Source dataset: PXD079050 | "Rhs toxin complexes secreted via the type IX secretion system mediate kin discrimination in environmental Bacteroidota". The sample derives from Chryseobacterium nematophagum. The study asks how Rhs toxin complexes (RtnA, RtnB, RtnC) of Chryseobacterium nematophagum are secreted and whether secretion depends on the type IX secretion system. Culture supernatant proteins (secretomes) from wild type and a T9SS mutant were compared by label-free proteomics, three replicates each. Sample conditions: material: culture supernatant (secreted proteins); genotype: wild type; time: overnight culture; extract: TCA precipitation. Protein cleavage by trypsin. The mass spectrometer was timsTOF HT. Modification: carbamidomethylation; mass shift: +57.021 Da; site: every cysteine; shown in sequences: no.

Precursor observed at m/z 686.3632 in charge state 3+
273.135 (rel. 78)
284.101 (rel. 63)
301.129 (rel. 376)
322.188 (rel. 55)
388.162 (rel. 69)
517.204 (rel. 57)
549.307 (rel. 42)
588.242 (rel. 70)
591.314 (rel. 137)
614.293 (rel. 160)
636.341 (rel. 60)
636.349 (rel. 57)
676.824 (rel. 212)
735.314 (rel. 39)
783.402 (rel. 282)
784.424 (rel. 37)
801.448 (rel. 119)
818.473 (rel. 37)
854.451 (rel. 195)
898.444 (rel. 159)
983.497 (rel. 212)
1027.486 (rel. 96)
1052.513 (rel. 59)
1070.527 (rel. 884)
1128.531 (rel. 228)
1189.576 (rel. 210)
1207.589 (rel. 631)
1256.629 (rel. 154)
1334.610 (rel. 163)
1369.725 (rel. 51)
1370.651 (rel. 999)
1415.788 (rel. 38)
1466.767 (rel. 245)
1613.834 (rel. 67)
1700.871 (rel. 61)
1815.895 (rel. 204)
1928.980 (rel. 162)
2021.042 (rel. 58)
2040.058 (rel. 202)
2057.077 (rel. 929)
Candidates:
  KLDSFPLKTENGIYEFR - almost certain
Elemental formula: C95H145N23O28
Share of listed intensity explained: 36%
Bond coverage: 12 of 16
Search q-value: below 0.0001
Organism: Chryseobacterium nematophagum
Assigned peaks:
2057.08: p
1466.77: y12
1128.53: y9
1815.90: y15
1928.98: y16
614.29: y4
898.44: y7
1256.63: y10
591.31: b5
801.45: b7
1027.49: y8
1613.83: y13
1700.87: y14
322.19: y2
1369.73: y11
784.42: b7-NH3